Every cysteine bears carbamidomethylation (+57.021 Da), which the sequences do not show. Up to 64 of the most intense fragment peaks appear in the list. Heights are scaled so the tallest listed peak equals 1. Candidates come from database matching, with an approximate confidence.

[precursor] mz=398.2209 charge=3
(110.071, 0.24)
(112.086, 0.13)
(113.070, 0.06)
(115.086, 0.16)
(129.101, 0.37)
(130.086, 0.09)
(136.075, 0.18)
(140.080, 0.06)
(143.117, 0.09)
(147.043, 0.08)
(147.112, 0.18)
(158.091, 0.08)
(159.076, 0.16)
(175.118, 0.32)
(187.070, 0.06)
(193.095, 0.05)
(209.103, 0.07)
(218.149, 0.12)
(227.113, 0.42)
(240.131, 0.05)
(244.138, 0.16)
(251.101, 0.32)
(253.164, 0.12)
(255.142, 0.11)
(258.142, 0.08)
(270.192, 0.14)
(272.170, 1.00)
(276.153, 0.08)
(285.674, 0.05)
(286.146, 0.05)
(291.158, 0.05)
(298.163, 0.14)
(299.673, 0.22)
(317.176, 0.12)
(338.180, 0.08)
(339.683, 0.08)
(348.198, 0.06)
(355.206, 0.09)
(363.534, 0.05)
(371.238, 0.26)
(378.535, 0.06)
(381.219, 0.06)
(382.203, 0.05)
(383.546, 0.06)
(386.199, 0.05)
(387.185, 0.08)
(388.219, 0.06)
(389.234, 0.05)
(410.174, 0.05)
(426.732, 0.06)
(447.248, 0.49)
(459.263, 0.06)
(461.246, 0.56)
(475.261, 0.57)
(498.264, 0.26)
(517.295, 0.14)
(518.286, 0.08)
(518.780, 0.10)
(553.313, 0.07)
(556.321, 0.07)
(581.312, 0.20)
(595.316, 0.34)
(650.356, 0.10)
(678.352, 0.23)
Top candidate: SRPTRPPEPR (near certain, 99%)
PTMs: none; Chemical formula: C50H85N19O15; Mass error: -5.3 ppm; Explained intensity: 52%; Cleavages seen: 7 of 9; Protein: La-related protein 1 (LARP1, Q6PKG0); Taxon: Homo sapiens; Precursor neutral mass: 1191.641 Da; Specificity: one end was not made by the enzyme; Order taken from the database: T4-R5, P7-E8
Peak labels: 112.09 -> immonium R-NH3, 158.09 -> y1-NH3, 175.12 -> y1, 227.11 -> b2-NH3, 244.14 -> b2, 255.14 -> y2-NH3, 272.17 -> y2, 291.16 -> b5-NH3++, 298.16 -> y5++, 299.67 -> b5++, 317.18 -> y8+++, 339.68 -> b6-NH3++, 348.20 -> b6++, 355.21 -> int. RPT, 426.73 -> y7++, 461.25 -> b8++, 475.26 -> y8++, 498.26 -> y4, 553.31 -> y9++, 581.31 -> b5-NH3, 595.32 -> y5, 678.35 -> int. PTRPPE

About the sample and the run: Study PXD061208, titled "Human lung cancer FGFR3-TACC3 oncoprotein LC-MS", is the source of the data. The sample was sourced from Homo sapiens. RIPA lysis, anti-FLAG M2 bead immunoprecipitation, FASP trypsin digestion; nanoLC (C18, 60 min gradient) on Orbitrap Exploris 480 with FAIMS (-40/-60 V), DDA HCD, label-free. Digestion: trypsin. The spectra come from Orbitrap Exploris 480, and fragmentation was by HCD.